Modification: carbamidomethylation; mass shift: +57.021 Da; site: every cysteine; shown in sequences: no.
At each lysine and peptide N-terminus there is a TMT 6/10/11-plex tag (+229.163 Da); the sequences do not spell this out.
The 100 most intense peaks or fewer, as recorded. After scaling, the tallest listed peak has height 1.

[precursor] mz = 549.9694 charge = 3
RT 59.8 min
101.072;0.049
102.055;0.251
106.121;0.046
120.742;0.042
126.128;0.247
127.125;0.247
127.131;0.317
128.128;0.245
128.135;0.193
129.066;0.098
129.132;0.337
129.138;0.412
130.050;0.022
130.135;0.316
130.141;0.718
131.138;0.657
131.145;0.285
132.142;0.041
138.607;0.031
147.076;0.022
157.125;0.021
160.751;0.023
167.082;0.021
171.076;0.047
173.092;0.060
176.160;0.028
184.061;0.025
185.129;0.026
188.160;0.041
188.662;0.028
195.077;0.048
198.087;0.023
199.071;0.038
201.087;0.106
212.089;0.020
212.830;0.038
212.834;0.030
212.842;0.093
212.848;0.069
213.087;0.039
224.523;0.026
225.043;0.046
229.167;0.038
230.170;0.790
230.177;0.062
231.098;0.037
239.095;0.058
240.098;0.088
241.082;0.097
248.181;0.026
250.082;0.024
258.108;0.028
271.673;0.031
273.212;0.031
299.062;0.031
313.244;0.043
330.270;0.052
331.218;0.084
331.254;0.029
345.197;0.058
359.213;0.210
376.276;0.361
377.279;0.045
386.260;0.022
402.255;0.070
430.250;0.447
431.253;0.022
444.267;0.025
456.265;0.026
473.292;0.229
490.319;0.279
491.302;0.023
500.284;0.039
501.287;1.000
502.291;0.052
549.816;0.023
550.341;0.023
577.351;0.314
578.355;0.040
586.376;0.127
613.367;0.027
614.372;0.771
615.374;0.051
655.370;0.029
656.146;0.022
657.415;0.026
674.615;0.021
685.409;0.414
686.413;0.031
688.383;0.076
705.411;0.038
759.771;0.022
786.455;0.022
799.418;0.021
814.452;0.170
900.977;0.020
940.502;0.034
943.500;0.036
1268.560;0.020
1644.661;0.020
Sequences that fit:
1) EAALAEEQSNK (prob. 99%)
Modified residues: only the fixed ones | Molecular formula: C64[13C]8H120N16[15N]2O25 | Calculated mass: 1646.8881 Da | Mass error: -1.1 ppm | Share of listed intensity explained: 84% | Bonds covered: 10 of 10 | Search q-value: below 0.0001 | Protein match: Exportin-1 (emb, Q9TVM2) | Residues: 1030-1040 | Precursor neutral mass: 1646.886 Da | Order taken from the database: none
Assigned peaks: y1 376.276, y2 490.319, y3 577.351, y4 705.411, b1 359.213, b2 430.250, b3 501.287, b4 614.372, b5 685.409, b6 814.452, b7 943.500, y4-NH3 688.383, a1 331.218, a2 402.255, a3 473.292, a4 586.376, a5 657.415, a6 786.455, internal AE-CO 173.092, internal AL 185.129, internal AE 201.087, internal EQ-H2O 240.098, internal EQ 258.108, imm. Q 101.072, imm. E 102.055, tag ion 230.170, tag reporter 126.128, tag reporter 127.125, tag reporter 127.131, tag reporter 128.128, tag reporter 128.135, tag reporter 129.132, tag reporter 129.138, tag reporter 130.135, tag reporter 130.141, tag reporter 131.138, tag reporter 131.145, tag reporter iso1 132.142, y1 iso1 377.279, b2 iso1 431.253, b3 iso1 502.291, y3 iso1 578.355, b4 iso1 615.374, b5 iso1 686.413

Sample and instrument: Derived from Drosophila melanogaster. The sample: material: whole embryos; time: 3-5 h after egg laying (post-MZT); extract: iPOND streptavidin pull-down of EdU-labelled nascent chromatin; multiplexed conditions: EdU pulse and thymidine chase replicates. Peptides were generated by digestion with trypsin. Fragmentation mode: HCD.